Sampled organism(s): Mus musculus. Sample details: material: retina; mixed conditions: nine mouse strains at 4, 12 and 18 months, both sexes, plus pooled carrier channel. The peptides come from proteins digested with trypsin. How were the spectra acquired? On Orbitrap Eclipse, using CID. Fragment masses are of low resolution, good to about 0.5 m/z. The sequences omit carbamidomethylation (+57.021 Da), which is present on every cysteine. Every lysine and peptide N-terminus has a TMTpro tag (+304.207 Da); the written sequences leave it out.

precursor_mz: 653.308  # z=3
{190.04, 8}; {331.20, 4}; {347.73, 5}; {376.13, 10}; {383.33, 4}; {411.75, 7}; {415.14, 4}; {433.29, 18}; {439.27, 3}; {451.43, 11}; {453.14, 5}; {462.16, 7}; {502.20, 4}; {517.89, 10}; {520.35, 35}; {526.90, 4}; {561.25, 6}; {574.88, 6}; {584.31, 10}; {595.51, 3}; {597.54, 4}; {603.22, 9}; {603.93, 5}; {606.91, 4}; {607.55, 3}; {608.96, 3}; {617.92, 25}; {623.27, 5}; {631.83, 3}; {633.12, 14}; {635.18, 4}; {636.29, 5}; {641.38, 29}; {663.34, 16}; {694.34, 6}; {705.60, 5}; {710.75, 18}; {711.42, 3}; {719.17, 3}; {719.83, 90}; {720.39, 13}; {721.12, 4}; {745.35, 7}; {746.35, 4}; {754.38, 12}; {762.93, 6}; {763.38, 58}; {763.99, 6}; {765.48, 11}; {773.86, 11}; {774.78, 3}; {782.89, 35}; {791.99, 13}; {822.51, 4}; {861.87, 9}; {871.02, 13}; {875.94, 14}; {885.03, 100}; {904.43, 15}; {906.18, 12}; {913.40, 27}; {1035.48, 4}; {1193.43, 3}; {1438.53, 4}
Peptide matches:
1. SCAAAGTECLISGWGN	fairly high
Explained intensity: 68%; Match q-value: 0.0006; From protein: Trypsin (P00761); Precursor neutral mass: 1956.902 Da; Termini: one end was not made by the enzyme
Assigned peaks:
mz,ion
190.04,y2
376.13,y3
415.14,y4-H2O
433.29,y4
502.20,y5-H2O
517.89,b8-H2O²⁺
520.35,y5
526.90,b8²⁺
606.91,b9²⁺
623.27,b3
633.12,y6
663.34,b10²⁺
694.34,b4
710.75,b11-H2O²⁺
719.83,b11²⁺
754.38,b12-H2O²⁺
763.38,b12²⁺
765.48,b5
782.89,b13-H2O²⁺
791.99,b13²⁺
822.51,b6
875.94,b14-H2O²⁺
885.03,b14²⁺
904.43,b15-H2O²⁺
913.40,b15²⁺
1035.48,y9
1193.43,y11